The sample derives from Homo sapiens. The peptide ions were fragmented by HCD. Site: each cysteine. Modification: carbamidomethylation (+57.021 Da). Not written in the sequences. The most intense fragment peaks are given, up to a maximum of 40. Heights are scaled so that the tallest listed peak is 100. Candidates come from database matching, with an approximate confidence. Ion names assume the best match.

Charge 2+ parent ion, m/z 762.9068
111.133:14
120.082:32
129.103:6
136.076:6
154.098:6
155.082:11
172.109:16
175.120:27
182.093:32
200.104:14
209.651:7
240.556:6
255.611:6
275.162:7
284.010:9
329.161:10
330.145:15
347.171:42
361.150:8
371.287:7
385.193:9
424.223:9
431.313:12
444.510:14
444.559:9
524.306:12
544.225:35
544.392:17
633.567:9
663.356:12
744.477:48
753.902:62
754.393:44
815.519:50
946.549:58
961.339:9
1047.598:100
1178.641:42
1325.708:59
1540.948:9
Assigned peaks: 1047.598 y9, 753.902 p-H2O^2, 1325.708 y11, 946.549 y8, 815.519 y7, 744.477 y6, 754.393 p-NH3^2, 347.171 b3, 1178.641 y10, 182.093 b2-H2O, 120.082 Imm-F, 175.120 y1, 544.392 y4, 172.109 a2, 330.145 b3-NH3, 200.104 b2, 431.313 y3, 524.306 y9^2, 663.356 y11^2, 329.161 b3-H2O
ID: QAFMTMAAEIKKR (99%)
Formula: C66H113N19O18S2
Calculated monoisotopic mass: 1523.7952 Da
Intensity explained: 78%
Precursor neutral mass: 1523.799 Da
Residues whose order the peaks leave open: Q1-A2, A8-E9